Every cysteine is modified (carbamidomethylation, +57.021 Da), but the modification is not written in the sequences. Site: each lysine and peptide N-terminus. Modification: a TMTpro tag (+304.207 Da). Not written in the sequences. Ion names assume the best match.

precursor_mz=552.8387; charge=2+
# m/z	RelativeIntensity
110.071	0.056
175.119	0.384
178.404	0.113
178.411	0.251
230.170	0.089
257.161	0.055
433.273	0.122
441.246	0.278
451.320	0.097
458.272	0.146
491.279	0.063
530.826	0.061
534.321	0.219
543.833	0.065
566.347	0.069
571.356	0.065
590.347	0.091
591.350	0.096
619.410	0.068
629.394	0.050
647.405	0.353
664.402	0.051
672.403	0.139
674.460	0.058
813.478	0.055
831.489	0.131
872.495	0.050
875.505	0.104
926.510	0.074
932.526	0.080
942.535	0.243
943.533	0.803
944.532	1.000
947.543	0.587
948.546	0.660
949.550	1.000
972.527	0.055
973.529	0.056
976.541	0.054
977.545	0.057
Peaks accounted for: y(1) (175.119), y(4) (458.272), y(5) (571.356), y(6) (672.403), b(1) (433.273), b(2) (534.321), b(3) (647.405), b(5) (831.489), y(2)-NH3 (257.161), y(4)-NH3 (441.246), b(3)-H2O (629.394), b(5)-H2O (813.478), a(3) (619.410), parent-H2O 2+ (543.833)
Hits: {"QTLPSVR": 0.99}
Precursor mass error: +0.5 ppm
Share of listed intensity explained: 26%
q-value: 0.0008
Protein's organism: Homo sapiens
Order not shown by the fragments: P4-S5

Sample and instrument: Species sampled: Homo sapiens. Sample details: strain: HCT116; material: cell lysate; extract: soluble fraction after 48-58 °C heat gradient; multiplexed treatments: water control, O-acetyl-ADP-ribose, ADP-ribose, nicotinamide, NAD, AMP (1 mM each). Digestion: trypsin. Run on Orbitrap Fusion Lumos, fragmented with HCD.